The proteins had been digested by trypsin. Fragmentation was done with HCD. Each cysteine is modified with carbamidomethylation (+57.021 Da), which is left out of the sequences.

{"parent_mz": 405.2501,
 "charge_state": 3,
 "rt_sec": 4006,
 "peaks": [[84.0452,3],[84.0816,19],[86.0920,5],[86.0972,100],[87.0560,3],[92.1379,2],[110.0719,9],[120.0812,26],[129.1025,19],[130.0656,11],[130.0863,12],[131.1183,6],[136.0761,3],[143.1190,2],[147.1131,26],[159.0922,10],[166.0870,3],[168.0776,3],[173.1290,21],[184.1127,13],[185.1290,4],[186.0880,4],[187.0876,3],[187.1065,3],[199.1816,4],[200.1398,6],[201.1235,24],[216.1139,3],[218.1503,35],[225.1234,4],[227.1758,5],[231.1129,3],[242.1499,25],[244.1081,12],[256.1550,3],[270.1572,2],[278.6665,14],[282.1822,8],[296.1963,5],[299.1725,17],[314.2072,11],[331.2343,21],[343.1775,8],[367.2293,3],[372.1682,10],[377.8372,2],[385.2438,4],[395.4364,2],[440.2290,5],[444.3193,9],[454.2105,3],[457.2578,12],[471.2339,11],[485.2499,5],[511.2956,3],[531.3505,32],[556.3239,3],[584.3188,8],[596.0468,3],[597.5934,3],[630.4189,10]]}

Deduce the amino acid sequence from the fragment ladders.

Given a precursor m/z of 405.2501 and a charge of 3+, the neutral mass equals 1212.728 Da.

y-ion series, C-terminus onward, starting at 19.018 (water plus a proton):
y1 147.1131: +128.0953 = K
y2 218.1503: +71.0372 = A
y3 331.2343: +113.0840 = L/I
y4 444.3193: +113.0850 = L/I
y5 531.3505: +87.0312 = S
y6 630.4189: +99.0684 = V
End of the y ladder to MH+: 583.32 = a stretch that the mass alone does not identify

b ions, from the N-terminus, starting at a proton (1.007):
b2 242.1499: +241.1426 = possibly L/I + Q (order not shown)
b3 299.1725: +57.0226 = G
b4 485.2499: +186.0774 = W
b5 584.3188: +99.0689 = V

These singly charged ions give only part of the sequence: (241.1426 Da)GWVVSLLAK. Read L as L or I.

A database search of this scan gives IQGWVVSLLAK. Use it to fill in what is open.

- IQ: calculated 241.143, observed 241.1426
Its calculated mass is 1212.723 Da, and the precursor gives 1212.728.

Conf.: firm
Ions assigned: 86.0972 = imm L/I; 218.1503 = y2; 531.3505 = y5; 147.1131 = y1; 242.1499 = b2; 201.1235 = y2-17; 331.2343 = y3; 129.1025 = y1-18; 84.0816 = imm K-17; 299.1725 = b3; 457.2578 = a4; 130.0863 = y1-17; 244.1081 = GW internal; 314.2072 = y3-17; 471.2339 = QGWV internal; 372.1682 = QGW internal; 630.4189 = y6; 159.0922 = imm W; 444.3193 = y4; 584.3188 = b5; 343.1775 = GWV internal; 200.1398 = y2-18; 485.2499 = b4; 227.1758 = LL internal; 225.1234 = b2-17; 186.0880 = QG internal; 185.1290 = LA internal; 199.1816 = LL-28 internal; 385.2438 = SLLA internal; 84.0452 = imm Q-17; 556.3239 = a5; 187.1065 = VS internal; 216.1139 = GW-28 internal